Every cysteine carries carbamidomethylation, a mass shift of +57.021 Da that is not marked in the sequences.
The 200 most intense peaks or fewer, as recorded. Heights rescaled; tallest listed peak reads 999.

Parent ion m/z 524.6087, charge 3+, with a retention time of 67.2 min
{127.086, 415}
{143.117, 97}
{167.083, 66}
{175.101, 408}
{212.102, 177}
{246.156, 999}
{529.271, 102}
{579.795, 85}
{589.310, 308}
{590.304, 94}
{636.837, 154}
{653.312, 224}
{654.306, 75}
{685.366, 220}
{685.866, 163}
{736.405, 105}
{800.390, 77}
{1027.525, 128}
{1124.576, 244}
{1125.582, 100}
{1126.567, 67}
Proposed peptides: {"AMPNLNVFRPADAR": "very likely"}
Mods: none
Molecular formula: C68H110N22O19S
Theoretical neutral mass: 1570.8038 Da
Explained intensity: 37%
Cleavages seen: 4 of 13
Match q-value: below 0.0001
Measured neutral mass: 1570.804 Da
Residues the ladder does not order: A1-P3, N4-F8, P10-D12, A13-R14
Annotation: 246.156 y2 | 529.271 y5 | 636.837 y11^2 | 685.366 y6 | 1027.525 y9-H2O

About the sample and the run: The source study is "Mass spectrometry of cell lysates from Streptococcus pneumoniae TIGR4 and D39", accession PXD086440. Species listed for the study: Streptococcus pneumoniae TIGR4 and Streptococcus pneumoniae D39. Recorded for this sample: strain: D39; genotype: wild type; material: cell lysate; extract: size-exclusion fractions 4-5, >10 kDa, SDS-PAGE band. The digest was prepared with trypsin. Instrument = Q Exactive HF.